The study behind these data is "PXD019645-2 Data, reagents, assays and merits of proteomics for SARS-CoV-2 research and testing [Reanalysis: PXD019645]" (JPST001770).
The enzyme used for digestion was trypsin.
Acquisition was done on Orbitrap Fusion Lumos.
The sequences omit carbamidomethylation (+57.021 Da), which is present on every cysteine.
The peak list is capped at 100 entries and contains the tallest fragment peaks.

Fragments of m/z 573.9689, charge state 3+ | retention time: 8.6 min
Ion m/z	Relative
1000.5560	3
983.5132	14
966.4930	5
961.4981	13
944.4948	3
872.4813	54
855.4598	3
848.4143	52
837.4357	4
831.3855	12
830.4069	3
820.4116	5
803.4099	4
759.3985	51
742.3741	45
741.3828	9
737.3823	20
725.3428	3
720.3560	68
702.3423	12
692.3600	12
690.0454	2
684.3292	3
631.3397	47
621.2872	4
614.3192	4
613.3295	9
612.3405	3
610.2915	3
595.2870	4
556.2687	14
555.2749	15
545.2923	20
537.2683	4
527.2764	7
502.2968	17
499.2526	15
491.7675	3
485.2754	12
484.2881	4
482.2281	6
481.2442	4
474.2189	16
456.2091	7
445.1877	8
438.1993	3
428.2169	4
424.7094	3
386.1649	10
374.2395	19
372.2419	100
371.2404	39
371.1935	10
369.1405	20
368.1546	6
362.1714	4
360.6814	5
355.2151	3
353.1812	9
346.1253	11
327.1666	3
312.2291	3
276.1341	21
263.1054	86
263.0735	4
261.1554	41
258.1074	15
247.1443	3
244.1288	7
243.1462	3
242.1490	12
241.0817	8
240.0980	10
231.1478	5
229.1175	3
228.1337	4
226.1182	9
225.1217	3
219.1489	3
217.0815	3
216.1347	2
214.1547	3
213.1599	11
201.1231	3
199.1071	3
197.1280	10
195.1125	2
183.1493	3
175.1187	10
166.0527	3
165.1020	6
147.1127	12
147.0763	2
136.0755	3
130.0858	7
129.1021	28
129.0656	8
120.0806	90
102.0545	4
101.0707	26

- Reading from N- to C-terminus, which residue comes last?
  K, that is, lysine.

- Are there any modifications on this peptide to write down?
  No modifications to list.

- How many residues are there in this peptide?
  Residues: 14.

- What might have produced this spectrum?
  KSEEVFQLQEQINK
Conf.: 99%
Next best: none

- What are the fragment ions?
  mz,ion
101.0707,Q immonium
102.0545,E immonium
120.0806,F immonium
129.1021,y1-H2O
130.0858,y1-NH3
147.1127,y1
199.1071,b2-NH3
201.1231,internal EV-CO
214.1547,internal QL-CO
216.1347,b2
217.0815,internal SE
219.1489,internal VF-CO
228.1337,internal IN
229.1175,internal EV
240.0980,internal QE-H2O
242.1490,internal QL
243.1462,y2-H2O
244.1288,y2-NH3
247.1443,internal VF
258.1074,internal QE
261.1554,y2
276.1341,internal FQ
327.1666,b3-H2O
346.1253,internal SEE
360.6814,b6 2+
368.1546,internal QEQ-H2O
371.1935,y6-H2O 2+
374.2395,y3
386.1649,internal QEQ
424.7094,b7 2+
456.2091,b4-H2O
474.2189,b4
484.2881,y4-H2O
485.2754,y4-NH3
491.7675,y8-H2O 2+
499.2526,internal QLQE
502.2968,y4
555.2749,b5-H2O
613.3295,y5-H2O
614.3192,y5-NH3
631.3397,y5
692.3600,a6
702.3423,b6-H2O
720.3560,b6
741.3828,y6-H2O
742.3741,y6-NH3
759.3985,y6
830.4069,b7-H2O
831.3855,b7-NH3
848.4143,b7
855.4598,y7-NH3
872.4813,y7
961.4981,b8
983.5132,y8-NH3